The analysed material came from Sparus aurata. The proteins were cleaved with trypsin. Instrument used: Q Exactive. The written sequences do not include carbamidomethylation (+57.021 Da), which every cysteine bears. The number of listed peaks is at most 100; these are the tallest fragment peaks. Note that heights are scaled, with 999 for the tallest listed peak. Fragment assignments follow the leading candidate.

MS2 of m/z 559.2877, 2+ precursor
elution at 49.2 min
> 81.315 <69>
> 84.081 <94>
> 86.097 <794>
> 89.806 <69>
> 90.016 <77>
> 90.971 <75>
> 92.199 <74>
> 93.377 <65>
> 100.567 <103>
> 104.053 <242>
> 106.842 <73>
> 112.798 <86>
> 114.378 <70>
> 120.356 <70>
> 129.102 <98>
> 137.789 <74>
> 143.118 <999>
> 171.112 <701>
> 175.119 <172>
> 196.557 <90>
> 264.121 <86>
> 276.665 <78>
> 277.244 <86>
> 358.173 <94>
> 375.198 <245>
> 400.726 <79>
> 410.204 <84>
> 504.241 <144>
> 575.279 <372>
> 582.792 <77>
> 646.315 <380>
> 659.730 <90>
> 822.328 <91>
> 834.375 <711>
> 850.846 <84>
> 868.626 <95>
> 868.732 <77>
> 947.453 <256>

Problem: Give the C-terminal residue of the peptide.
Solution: R, that is, arginine.

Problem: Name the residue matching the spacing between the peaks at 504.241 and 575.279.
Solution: A difference of 71.038 is observed; it matches alanine (A), residue mass 71.037.

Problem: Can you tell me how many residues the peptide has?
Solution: Residue count: 11.

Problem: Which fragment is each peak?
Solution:
y1 +R 175.119
y3 +AE 375.198
y4 +E 504.241
y5 +A 575.279
y6 +A 646.315
y8 +GM 834.375
y9 +L 947.453
b2 +AV 171.112
y3-NH3 358.173
a2 143.118
immonium L/I 86.097
immonium M 104.053

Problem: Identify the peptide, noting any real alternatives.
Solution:
1. AVLGMAAEAER (very high, 99%)

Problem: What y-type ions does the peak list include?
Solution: y1, y3, y4, y5, y6, y8 and y9.

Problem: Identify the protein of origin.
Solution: Glycerate kinase (GLYCTK, A0A671W8V3), residues 84 to 94.

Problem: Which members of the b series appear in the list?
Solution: b2.